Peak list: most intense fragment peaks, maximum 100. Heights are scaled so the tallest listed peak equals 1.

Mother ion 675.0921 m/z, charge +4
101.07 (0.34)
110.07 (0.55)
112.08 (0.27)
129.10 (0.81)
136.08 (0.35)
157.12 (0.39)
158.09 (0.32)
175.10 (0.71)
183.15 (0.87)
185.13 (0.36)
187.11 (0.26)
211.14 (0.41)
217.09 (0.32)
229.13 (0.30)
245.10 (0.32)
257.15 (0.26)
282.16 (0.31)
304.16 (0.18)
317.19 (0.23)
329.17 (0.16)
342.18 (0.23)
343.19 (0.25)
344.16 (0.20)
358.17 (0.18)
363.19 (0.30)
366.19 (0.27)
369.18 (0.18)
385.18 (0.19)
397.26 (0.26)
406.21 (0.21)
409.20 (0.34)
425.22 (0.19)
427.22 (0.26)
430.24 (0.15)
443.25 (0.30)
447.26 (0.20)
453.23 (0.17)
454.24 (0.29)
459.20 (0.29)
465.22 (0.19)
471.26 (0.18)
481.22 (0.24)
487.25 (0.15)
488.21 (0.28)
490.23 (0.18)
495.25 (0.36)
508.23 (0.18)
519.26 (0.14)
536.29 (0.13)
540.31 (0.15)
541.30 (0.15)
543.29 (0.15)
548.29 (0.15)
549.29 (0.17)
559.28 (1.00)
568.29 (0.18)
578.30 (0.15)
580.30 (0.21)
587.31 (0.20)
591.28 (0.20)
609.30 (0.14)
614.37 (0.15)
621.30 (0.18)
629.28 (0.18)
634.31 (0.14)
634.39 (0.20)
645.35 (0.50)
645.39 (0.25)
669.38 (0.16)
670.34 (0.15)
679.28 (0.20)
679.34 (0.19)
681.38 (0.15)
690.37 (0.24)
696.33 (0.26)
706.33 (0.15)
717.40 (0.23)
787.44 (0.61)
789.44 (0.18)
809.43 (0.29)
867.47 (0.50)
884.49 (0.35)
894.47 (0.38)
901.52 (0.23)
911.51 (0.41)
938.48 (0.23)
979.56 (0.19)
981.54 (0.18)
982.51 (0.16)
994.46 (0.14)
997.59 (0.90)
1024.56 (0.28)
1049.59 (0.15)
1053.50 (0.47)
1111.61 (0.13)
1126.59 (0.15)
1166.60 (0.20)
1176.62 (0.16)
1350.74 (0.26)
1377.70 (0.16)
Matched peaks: {"304.16": "y2 +ER", "559.28": "y5 +PSA", "696.33": "y6 +H", "809.43": "y7 +L", "938.48": "y8 +E", "1053.50": "y9 +D", "1166.60": "y10 +I", "427.22": "y11+++ +L", "994.46": "b10", "358.17": "y3-NH3", "101.07": "a2", "158.09": "a3", "110.07": "immonium H", "136.08": "immonium Y"}
Top candidate: GAGVSM(ox)PYKSDVIPLIDELHPSAER - very likely, 90%
Molecular formula: C118H189N31O39S; Calculated monoisotopic mass: 2696.3480 Da; Backbone bonds with an ion: 9 of 24; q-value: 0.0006; Observed mass: 2696.339 Da; Order not shown by the fragments: G1-S10, D11-P14, P21-A23, E24-R25

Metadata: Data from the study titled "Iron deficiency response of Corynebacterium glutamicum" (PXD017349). The sample originates from Corynebacterium glutamicum ATCC 13032. Conditions of this sample: strain: ATCC 13032; genotype: wild type; material: cells; medium: glucose minimal medium; time: late exponential phase; treatment: regular iron; dose: 36 µM iron. The sample was digested using trypsin. The experiment used TripleTOF 6600 as its mass spectrometer.